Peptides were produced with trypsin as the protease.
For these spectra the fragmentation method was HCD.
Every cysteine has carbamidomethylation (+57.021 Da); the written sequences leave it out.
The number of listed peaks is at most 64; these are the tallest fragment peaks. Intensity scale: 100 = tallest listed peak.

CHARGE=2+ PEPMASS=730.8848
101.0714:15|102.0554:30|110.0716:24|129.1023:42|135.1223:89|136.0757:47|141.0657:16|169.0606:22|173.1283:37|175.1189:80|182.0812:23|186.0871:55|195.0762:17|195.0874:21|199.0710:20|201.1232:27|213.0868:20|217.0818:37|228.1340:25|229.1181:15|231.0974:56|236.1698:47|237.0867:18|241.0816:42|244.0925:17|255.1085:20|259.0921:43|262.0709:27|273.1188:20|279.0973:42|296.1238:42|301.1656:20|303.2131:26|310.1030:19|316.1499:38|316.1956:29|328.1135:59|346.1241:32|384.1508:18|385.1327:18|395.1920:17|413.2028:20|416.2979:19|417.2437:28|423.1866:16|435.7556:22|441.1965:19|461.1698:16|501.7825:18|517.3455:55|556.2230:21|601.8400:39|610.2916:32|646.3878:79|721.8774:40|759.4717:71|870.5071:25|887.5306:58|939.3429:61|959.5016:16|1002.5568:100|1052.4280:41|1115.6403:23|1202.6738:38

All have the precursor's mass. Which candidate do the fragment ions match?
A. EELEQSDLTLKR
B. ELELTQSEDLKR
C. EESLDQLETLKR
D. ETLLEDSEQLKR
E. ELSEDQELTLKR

Answer: C

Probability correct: 99%
Assignments:
101.0714  immonium Q
102.0554  a1+
173.1283  internal SL-CO
175.1189  y1+
199.0710  internal ES-H2O
201.1232  internal SL
217.0818  internal ES
229.1181  internal LD
231.0974  a2+
241.0816  b2-H2O+
244.0925  internal DQ
259.0921  b2+
303.2131  y2+
316.1499  internal SLD
328.1135  b3-H2O+
346.1241  b3+
416.2979  y3+
435.7556  y7-NH3++
441.1965  b4-H2O+
501.7825  y8++
517.3455  y4+
556.2230  b5-H2O+
601.8400  y10++
646.3878  y5+
721.8774  precursor-H2O++
759.4717  y6+
870.5071  y7-NH3+
887.5306  y7+
1002.5568  y8+
1115.6403  y9+
1202.6738  y10+